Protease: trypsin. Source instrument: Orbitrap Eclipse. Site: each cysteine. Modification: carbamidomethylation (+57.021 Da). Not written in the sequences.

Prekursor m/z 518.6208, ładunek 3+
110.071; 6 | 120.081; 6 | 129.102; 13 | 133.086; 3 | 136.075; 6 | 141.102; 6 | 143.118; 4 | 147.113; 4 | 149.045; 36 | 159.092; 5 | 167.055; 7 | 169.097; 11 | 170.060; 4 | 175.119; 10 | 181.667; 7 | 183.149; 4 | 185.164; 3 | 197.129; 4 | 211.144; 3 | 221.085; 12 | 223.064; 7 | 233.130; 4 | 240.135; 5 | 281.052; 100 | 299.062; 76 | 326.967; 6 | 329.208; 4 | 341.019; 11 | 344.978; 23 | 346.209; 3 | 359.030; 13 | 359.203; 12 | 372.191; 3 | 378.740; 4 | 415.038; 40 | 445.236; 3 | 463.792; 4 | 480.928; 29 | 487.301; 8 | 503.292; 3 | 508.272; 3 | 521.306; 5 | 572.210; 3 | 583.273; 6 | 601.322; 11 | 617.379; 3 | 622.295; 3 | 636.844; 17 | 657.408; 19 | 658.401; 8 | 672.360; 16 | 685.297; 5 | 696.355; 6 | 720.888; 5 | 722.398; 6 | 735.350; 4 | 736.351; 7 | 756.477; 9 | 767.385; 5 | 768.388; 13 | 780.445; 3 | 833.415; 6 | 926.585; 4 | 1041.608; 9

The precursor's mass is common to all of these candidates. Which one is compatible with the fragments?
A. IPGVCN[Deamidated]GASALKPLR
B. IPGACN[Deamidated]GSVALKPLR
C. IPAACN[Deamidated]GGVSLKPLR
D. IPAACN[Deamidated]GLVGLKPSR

D. A count of matched b and y ions gives 4 for A, 4 for B, 11 for C and 17 for D.

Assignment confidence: very high
Peaks accounted for:
m/z 480.928: y14+++
m/z 657.408: y6+
m/z 636.844: y12++
m/z 672.360: y13++
m/z 359.203: y3+
m/z 601.322: y11++
m/z 175.119: y1+
m/z 756.477: y7+
m/z 1041.608: y10+
m/z 487.301: y4+
m/z 521.306: y10++
m/z 720.888: y14++
m/z 685.297: b7+
m/z 240.135: internal PAA
m/z 463.792: y9++
m/z 378.740: y7++
m/z 329.208: y6++
m/z 183.149: a2+
m/z 926.585: y9+
m/z 211.144: b2+
m/z 572.210: internal PAACN[Deamidated]G